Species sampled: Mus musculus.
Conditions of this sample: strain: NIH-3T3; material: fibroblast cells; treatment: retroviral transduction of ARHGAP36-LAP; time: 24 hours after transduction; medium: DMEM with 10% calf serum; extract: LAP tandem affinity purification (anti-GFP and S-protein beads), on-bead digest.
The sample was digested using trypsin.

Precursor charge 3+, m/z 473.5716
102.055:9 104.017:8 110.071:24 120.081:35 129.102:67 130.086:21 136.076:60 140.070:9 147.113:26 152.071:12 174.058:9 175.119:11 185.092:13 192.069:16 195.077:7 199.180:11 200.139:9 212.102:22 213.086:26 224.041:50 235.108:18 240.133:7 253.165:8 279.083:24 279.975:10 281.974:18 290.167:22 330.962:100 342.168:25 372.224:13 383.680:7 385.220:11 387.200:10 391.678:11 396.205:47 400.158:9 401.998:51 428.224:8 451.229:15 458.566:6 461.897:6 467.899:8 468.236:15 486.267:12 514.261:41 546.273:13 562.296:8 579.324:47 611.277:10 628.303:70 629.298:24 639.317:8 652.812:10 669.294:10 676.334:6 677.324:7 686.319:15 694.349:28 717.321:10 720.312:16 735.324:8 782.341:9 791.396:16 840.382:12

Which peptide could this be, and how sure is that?
LRDENPDFREK
Posterior probability: 99%

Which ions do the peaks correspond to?
147.11 y(1) | 579.32 y(4) | 290.17 y(4)++ | 694.35 y(5) | 791.40 y(6) | 396.21 y(6)++ | 385.22 b(3) | 514.26 b(4) | 628.30 b(5) | 840.38 b(7) | 129.10 y(1)-H2O | 130.09 y(1)-NH3 | 562.30 y(4)-NH3 | 676.33 y(5)-H2O | 677.32 y(5)-NH3 | 387.20 y(6)-H2O++ | 253.17 b(2)-NH3 | 611.28 b(5)-NH3 | 486.27 a(4) | 467.90 p-NH3+++ | 102.06 imm E | 120.08 imm F

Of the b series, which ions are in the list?
b3, b4, b5 and b7.

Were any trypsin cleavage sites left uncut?
The count is 2, after R2 and R9.